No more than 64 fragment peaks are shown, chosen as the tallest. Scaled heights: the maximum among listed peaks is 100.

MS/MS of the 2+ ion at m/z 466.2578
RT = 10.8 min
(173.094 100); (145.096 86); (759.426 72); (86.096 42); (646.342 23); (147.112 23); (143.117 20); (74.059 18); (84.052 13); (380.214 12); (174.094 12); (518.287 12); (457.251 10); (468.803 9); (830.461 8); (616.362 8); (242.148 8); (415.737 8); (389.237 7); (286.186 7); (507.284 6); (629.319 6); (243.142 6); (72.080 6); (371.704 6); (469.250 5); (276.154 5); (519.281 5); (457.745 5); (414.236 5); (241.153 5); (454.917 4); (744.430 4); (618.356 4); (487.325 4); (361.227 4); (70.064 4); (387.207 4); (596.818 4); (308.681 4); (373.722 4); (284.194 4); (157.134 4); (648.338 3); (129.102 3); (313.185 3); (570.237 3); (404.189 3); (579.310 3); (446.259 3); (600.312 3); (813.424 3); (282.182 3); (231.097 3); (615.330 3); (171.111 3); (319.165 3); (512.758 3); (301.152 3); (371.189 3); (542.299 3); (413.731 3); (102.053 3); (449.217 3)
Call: TALQELEK
Match probability: 0.99
Lower-ranked matches: none found
Modified residues: none | Chemical formula: C40H70N10O15 | Monoisotopic mass: 930.5022 Da | Matched intensity: 70% | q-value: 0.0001 | Neutral mass: 930.501 Da | Order not shown by the fragments: none
Fragment matches:
(173.094 100) [b_2]; (145.096 86) [a_2]; (759.426 72) [y_6]; (86.096 42) [imm. L/I]; (646.342 23) [y_5]; (147.112 23) [y_1]; (143.117 20) [none]; (74.059 18) [a_1]; (84.052 13) [none]; (380.214 12) [y_6²⁺]; (174.094 12) [none]; (518.287 12) [y_4]; (457.251 10) [prec-H2O²⁺]; (468.803 9) [none]; (830.461 8) [y_7]; (616.362 8) [none]; (242.148 8) [internal LQ]; (415.737 8) [y_7²⁺]; (389.237 7) [y_3]; (286.186 7) [none]; (507.284 6) [none]; (629.319 6) [y_5-NH3]; (243.142 6) [none]; (72.080 6) [none]; (371.704 6) [y_6-NH3²⁺]; (469.250 5) [none]; (276.154 5) [y_2]; (519.281 5) [none]; (457.745 5) [prec-NH3²⁺]; (414.236 5) [b_4]; (241.153 5) [none]; (454.917 4) [none]; (744.430 4) [none]; (618.356 4) [none]; (487.325 4) [none]; (361.227 4) [none]; (70.064 4) [none]; (387.207 4) [none]; (596.818 4) [none]; (308.681 4) [none]; (373.722 4) [none]; (284.194 4) [none]; (157.134 4) [none]; (648.338 3) [none]; (129.102 3) [y_1-H2O]; (313.185 3) [internal ALQ]; (570.237 3) [none]; (404.189 3) [none]; (579.310 3) [none]; (446.259 3) [none]; (600.312 3) [none]; (813.424 3) [y_7-NH3]; (282.182 3) [none]; (231.097 3) [none]; (615.330 3) [none]; (171.111 3) [none]; (319.165 3) [none]; (512.758 3) [none]; (301.152 3) [none]; (371.189 3) [none]; (542.299 3) [none]; (413.731 3) [none]; (102.053 3) [none]; (449.217 3) [none]

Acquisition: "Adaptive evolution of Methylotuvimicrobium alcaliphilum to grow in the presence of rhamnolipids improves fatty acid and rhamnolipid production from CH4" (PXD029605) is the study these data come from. Sample source (organism): Methylotuvimicrobium alcaliphilum 20Z. Sample conditions: material: cells; medium: Pi medium with methane. The proteins were cleaved with trypsin. Instrument: 6550 iFunnel Q-TOF LC/MS.